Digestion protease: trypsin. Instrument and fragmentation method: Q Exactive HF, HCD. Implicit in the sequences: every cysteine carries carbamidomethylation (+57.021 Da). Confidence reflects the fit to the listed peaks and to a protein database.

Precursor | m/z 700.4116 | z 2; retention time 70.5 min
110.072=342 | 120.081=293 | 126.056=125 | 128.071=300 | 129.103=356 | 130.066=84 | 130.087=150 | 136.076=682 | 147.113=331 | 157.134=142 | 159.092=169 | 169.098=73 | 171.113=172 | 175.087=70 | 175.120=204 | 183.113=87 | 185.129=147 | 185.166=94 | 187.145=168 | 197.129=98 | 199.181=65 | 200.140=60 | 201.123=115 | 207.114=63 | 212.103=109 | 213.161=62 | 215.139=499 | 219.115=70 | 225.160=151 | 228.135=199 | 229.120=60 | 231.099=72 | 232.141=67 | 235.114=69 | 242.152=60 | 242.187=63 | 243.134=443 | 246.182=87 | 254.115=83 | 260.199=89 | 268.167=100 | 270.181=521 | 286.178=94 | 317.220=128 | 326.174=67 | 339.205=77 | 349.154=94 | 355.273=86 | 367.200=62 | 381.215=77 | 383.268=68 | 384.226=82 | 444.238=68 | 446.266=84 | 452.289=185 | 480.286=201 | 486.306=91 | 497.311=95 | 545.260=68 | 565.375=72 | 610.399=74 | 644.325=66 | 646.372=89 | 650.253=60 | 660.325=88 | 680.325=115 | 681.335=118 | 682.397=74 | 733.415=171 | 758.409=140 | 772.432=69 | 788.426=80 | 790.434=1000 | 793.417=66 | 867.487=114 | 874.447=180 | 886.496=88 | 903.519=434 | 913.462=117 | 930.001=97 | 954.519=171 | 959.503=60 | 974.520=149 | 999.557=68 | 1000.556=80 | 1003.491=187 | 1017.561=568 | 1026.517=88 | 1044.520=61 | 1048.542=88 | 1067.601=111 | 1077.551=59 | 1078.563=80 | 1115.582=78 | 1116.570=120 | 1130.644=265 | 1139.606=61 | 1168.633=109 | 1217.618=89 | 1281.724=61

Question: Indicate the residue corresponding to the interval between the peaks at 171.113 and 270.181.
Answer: The difference is 99.068, which corresponds to valine (V), residue mass 99.068.

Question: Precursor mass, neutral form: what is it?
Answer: Subtract 1.00728 from the m/z and multiply the result by 2: 1398.809 Da.

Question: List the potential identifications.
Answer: {"LGVLNLGSSLEAVK": "very strong, 99%"}

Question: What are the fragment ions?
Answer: 147.11 -> y1 +K | 246.18 -> y2 +V | 317.22 -> y3 +A | 446.27 -> y4 +E | 646.37 -> y6 +SL | 733.42 -> y7 +S | 790.43 -> y8 +G | 903.52 -> y9 +L | 1017.56 -> y10 +N | 1130.64 -> y11 +L | 171.11 -> b2 +LG | 270.18 -> b3 +V | 383.27 -> b4 +L | 497.31 -> b5 +N | 610.40 -> b6 +L | 129.10 -> y1-H2O | 130.09 -> y1-NH3 | 772.43 -> y8-H2O | 886.50 -> y9-NH3 | 999.56 -> y10-H2O | 480.29 -> b5-NH3 | 242.19 -> a3 | 355.27 -> a4 | 384.23 -> internal GVLN | 1000.56 -> y10-H2O isotope

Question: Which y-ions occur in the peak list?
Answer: y1, y2, y3, y4, y6, y7, y8, y9, y10 and y11.